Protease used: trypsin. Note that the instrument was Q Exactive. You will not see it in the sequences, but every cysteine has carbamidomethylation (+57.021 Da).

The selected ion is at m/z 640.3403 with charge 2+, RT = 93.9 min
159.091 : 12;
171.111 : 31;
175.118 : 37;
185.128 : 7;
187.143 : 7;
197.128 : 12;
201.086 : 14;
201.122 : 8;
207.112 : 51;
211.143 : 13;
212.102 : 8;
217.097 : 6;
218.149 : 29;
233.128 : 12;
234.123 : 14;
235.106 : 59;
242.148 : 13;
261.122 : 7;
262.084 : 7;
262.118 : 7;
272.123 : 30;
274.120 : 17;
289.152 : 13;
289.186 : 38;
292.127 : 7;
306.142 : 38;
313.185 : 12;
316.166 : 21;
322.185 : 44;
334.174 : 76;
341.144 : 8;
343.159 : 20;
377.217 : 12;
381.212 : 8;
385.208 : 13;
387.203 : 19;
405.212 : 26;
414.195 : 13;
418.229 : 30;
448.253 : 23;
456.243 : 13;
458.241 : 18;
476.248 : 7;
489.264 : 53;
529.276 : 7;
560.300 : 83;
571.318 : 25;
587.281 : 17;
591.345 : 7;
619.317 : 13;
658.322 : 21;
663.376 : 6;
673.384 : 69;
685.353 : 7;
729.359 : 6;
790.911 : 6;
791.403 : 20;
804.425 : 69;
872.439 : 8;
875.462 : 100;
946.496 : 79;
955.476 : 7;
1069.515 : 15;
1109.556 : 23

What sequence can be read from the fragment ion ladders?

Neutral mass 1278.666 Da (precursor m/z 640.3403, 2+).

y ladder from the C-terminus, baseline water + proton = 19.018:
y2 218.149: +199.131 = a gap that could be A + K
y3 289.186: +71.037 = A
y4 418.229: +129.043 = E
y5 489.264: +71.035 = A
y6 560.300: +71.036 = A
y7 673.384: +113.084 = L/I
y8 804.425: +131.041 = M
y9 875.462: +71.037 = A
y10 946.496: +71.034 = A
y11 1109.556: +163.060 = Y
Mass difference, last y ion to MH+: 170.12 = a gap that could be A + V, or G + L/I

b ladder (N-terminus first), start = proton (1.007):
b2 171.111: +170.104 = a gap that could be A + V, or G + L/I
b3 334.174: +163.063 = Y
b4 405.212: +71.038 = A
b5 476.248: +71.036 = A
b? 791.403: +315.155 = an open gap

Putting the steps together: <170.104>YAAMLAAEA<199.131>. This is not a full sequence. L stands for leucine or isoleucine, which have the same mass.

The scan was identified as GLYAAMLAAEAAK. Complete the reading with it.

The gap of 170.104 is GL, calculated 170.106.
The gap of 199.131 is AK, calculated 199.132.
Its calculated mass is 1278.664 Da, and the precursor gives 1278.666.

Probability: 0.99
Ion assignments: 171.111: b2, 185.128: LA internal, 201.086: AE internal, 201.122: y2-NH3, 207.112: YA-CO internal, 218.149: y2, 235.106: YA internal, 272.123: AAE internal, 274.120: AAM internal, 289.186: y3, 306.142: YAA internal, 316.166: b3-H2O, 334.174: b3, 343.159: AAEA internal, 377.217: a4, 385.208: LAAE internal, 387.203: b4-H2O, 405.212: b4, 418.229: y4, 448.253: a5, 458.241: b5-H2O, 476.248: b5, 489.264: y5, 560.300: y6, 673.384: y7, 791.403: b8, 804.425: y8, 875.462: y9, 946.496: y10, 1109.556: y11